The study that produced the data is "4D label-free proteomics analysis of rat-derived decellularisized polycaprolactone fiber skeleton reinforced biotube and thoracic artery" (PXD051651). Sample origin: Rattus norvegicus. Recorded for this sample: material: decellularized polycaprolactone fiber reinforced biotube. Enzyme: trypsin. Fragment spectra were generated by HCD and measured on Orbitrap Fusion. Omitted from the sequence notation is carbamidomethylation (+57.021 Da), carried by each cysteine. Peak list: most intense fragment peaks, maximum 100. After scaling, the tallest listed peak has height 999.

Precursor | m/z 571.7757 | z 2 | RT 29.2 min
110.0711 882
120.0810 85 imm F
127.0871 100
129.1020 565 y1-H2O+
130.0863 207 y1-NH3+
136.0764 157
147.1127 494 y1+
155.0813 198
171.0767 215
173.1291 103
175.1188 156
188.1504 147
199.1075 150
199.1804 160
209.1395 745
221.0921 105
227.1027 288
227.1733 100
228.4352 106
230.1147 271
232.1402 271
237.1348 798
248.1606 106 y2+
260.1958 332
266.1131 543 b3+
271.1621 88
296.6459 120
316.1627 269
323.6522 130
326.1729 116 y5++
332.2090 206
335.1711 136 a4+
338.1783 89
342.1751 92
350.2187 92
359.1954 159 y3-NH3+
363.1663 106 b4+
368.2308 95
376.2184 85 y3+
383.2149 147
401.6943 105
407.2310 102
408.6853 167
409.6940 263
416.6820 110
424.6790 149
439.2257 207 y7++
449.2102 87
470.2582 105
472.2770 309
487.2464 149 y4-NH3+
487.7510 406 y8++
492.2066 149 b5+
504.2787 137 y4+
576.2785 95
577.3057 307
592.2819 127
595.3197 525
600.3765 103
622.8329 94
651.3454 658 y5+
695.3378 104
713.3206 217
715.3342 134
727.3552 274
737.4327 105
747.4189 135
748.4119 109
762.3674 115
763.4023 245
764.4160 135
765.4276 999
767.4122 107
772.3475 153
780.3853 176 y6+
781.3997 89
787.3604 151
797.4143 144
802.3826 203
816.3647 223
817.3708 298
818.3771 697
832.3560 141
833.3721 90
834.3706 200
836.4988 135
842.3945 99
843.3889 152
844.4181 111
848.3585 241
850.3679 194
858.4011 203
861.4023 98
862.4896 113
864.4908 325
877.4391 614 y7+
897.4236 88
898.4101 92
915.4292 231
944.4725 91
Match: [-17.0265]-QGPPEFQQTK, near certain, 99%
Modifications: cyclisation to pyroglutamate on the N-terminus | Chemical formula: C51H75N13O17 | Monoisotopic mass: 1141.5404 Da | Precursor error: -3.1 ppm | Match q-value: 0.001 | Protein: EMILIN-2 (Emilin2, F1LXD8) | Organism: Rattus norvegicus | Neutral mass: 1141.537 Da